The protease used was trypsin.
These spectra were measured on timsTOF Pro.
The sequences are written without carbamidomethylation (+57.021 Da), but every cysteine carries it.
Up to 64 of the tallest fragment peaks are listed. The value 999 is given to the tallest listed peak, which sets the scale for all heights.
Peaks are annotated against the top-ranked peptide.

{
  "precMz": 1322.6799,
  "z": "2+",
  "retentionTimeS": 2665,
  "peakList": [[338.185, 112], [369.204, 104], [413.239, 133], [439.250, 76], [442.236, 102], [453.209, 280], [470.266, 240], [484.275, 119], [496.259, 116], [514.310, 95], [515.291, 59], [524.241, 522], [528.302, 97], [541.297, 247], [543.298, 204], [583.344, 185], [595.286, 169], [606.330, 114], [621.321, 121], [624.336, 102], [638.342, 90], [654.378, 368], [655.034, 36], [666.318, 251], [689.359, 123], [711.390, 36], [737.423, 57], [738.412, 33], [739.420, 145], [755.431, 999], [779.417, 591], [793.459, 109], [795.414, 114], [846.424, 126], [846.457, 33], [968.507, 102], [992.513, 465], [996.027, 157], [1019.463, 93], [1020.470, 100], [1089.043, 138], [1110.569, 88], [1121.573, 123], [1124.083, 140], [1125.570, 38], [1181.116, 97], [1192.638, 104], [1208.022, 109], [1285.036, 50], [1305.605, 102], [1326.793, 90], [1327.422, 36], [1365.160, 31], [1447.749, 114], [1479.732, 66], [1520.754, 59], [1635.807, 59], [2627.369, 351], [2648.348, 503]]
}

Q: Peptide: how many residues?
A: Residues: 26.

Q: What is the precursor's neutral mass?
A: In daltons, 2643.345, from (m/z − 1.00728) × 2.

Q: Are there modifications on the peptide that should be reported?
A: No, none.

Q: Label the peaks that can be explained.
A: y2 at 338.19, y3 at 453.21, b4 at 470.27, internal-QIEI at 484.28, y4 at 524.24, b5 at 583.34, y5 at 595.29, y13-H2O^2 at 638.34, b6 at 654.38, y6 at 666.32, b7-H2O at 737.42, b7-NH3 at 738.41, b7 at 755.43, y7 at 779.42, y17^2 at 846.42, y10 at 992.51, b11 at 1125.57, y12 at 1192.64, b16-NH3 at 1635.81

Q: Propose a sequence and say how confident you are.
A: VQIEIATPTGDPETSIGGVLAAADYR
Confidence in the match: 0.99

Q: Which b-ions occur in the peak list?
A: b4, b5, b6, b7 and b11.

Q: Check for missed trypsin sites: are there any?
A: No missed sites.